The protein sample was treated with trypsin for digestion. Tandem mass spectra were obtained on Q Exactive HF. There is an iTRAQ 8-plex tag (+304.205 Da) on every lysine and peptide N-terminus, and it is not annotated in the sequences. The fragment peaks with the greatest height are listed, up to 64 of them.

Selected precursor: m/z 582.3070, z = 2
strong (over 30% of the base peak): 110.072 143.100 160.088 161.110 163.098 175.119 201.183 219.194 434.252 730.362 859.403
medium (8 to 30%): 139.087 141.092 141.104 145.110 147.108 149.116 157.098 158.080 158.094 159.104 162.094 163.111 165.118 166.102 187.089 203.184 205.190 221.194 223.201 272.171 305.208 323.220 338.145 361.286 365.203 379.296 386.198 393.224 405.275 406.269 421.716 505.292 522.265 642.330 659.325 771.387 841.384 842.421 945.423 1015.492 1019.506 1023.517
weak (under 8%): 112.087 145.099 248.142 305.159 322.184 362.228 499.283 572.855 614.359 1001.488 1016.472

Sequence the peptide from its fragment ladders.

Precursor neutral mass is 1162.599 Da (m/z 582.3070, charge state 2+).

We read the y series from the C-terminus, starting from water plus a proton (19.018):
y1 175.119: +156.101 = R
y2 322.184: +147.065 = F
y3 393.224: +71.040 = A
y4 522.265: +129.041 = E
y5 659.325: +137.060 = H
y6 730.362: +71.037 = A
Between the last y ion and the whole peptide (MH+): 433.24 = E with the terminal +304.21

The b ions, taken from the N-terminus, build up from a proton (1.007):
b1 434.252: +433.245 = E with the terminal +304.21
b2 505.292: +71.040 = A
b4 771.387: +266.095 = tentatively E + H, order unknown
b5 842.421: +71.034 = A
Mass difference, last b ion to MH+ minus H2O: 303.18 = tentatively F + R, order unknown

The matched sequence, EAHEAFR, has a theoretical mass of 1162.604 Da.

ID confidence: 0.99
What each peak is:
175.119,y1
322.184,y2
393.224,y3
522.265,y4
659.325,y5
730.362,y6
434.252,b1
505.292,b2
771.387,b4
386.198,b4++
842.421,b5
421.716,b5++
158.094,y1-NH3
305.159,y2-NH3
614.359,a3
338.145,internal AHE
110.072,Imm-H
112.087,Imm-R-NH3